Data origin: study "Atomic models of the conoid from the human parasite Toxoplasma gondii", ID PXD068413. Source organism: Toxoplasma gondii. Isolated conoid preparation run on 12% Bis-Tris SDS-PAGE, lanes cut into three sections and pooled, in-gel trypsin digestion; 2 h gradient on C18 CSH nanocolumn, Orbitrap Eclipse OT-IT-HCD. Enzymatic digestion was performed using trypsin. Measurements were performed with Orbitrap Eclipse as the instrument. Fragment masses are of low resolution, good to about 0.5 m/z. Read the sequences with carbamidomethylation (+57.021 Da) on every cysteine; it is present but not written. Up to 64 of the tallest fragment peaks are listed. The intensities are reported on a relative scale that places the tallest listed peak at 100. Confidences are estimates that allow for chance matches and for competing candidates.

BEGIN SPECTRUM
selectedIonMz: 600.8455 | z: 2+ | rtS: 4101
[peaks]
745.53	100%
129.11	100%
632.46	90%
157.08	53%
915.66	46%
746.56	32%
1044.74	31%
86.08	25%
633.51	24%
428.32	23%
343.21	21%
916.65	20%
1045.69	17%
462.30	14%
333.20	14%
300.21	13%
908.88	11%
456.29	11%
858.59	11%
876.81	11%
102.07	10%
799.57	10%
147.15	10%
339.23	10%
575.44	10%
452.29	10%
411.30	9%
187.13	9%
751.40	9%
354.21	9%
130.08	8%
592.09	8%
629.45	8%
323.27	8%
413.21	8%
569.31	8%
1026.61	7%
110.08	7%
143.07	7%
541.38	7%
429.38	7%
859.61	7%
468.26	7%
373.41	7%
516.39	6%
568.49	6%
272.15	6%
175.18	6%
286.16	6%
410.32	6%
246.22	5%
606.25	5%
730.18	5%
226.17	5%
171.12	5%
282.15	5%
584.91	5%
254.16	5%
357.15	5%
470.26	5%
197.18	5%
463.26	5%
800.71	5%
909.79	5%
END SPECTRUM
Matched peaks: {"imm L/I": 86.08, "a(2)": 129.11, "y(1)": 147.15, "b(2)": 157.08, "y(2)": 246.22, "b(3)": 286.16, "y(3)": 333.20, "b(4)": 343.21, "y(7) 2+": 373.41, "a(5)": 428.32, "b(5)": 456.29, "y(4)": 462.30, "y(4) 13C": 463.26, "a(6)": 541.38, "b(6)": 569.31, "y(5)": 575.44, "precursor-H2O 2+": 592.09, "y(6)": 632.46, "y(6) 13C": 633.51, "y(7)": 745.53, "y(7) 13C": 746.56, "y(8)": 858.59, "y(8) 13C": 859.61, "y(9)": 915.66, "y(9) 13C": 916.65, "y(10)": 1044.74, "y(10) 13C": 1045.69}
Peptide: GVEGILGIESVK (99%)
Formula: C53H93N13O18
Calculated mass: 1199.6762 Da
Bonds covered: 10 of 11
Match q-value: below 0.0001
Order not shown by the fragments: G1-V2